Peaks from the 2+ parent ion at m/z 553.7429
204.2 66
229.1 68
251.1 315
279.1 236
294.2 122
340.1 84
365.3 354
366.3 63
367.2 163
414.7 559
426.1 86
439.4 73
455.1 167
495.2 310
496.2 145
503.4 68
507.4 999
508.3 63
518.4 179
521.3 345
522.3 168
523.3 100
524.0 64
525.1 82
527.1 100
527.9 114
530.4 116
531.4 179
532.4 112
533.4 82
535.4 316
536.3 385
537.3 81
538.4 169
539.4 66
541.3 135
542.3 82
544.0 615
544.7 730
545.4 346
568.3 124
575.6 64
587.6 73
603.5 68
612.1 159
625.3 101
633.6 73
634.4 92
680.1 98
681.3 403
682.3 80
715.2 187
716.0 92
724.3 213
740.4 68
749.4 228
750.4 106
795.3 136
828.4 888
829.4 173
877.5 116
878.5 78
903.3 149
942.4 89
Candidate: DYFE[+57.0215]QYGK
Chance of being right: 90%
PTMs: carbamidomethylation on E4 | Elemental formula: C51H67N11O17 | Monoisotopic mass: 1105.4716 Da | Observed mass: 1105.471 Da
Peak identities:
828.4 → y6
544.7 → precursor-H2O^2+
414.7 → y6^2+
681.3 → y5
251.1 → a2
495.2 → y4
279.1 → b2
829.4 → y6 iso1
367.2 → y3
612.1 → b4
903.3 → b6
942.4 → b7-H2O
426.1 → b3
682.3 → y5 iso1
740.4 → b5
204.2 → y2

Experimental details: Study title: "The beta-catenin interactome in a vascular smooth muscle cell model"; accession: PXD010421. The sample material stems from Rattus norvegicus. Experimental condition: strain: A10 (ATCC CRL-1476); material: aortic vascular smooth muscle cells; medium: high glucose DMEM with 10% fetal bovine serum; treatment: anti-beta-catenin antibody pull-down; extract: immunoprecipitate eluate. Protein cleavage by trypsin. Spectra were recorded on LTQ Orbitrap Elite using CID fragmentation. Fragments were measured at unit resolution, so match them within 0.5 m/z.